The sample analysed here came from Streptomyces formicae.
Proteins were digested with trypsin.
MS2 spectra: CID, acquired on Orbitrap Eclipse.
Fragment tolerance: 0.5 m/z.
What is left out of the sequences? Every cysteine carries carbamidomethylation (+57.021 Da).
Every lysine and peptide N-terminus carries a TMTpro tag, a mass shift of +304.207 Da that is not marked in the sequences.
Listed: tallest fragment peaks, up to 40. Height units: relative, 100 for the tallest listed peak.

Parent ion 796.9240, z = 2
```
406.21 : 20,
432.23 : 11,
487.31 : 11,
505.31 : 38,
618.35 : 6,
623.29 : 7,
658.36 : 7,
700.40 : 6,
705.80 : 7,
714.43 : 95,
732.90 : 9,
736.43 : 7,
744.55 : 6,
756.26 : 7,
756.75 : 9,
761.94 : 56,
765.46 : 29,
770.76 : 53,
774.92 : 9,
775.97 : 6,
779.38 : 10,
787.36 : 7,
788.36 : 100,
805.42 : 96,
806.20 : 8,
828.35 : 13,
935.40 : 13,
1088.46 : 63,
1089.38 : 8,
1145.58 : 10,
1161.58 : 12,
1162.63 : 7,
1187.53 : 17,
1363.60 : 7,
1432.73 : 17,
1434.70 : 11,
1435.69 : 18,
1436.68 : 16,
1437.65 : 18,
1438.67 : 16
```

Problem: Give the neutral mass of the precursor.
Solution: 1591.833 Da. Working: subtract the proton mass 1.00728 from the m/z, then multiply by 2.

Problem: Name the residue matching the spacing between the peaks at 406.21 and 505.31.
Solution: The separation is 99.10, consistent with valine (V) at residue mass 99.07.

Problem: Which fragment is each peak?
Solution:
y3 +AWR	432.23
y5 +PE	658.36
y6 +F	805.42
y9 +PAD	1088.46
y10 +V	1187.53
b1 +T	406.21
b2 +V	505.31
b6	935.40
b8 +PE	1161.58
y6-H2O	787.36
b2-H2O	487.31
y9 13C	1089.38
b8 13C	1162.63

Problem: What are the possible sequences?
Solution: TVPADFPEAWR
Confidence in the match: 0.99
Other contenders: none found

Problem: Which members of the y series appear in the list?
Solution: y3, y5, y6, y9 and y10.

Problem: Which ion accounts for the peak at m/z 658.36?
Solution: m/z 658.36 is labelled y5, which refers to the last 5 residues (PEAWR), charge 1+.

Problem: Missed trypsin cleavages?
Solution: None present.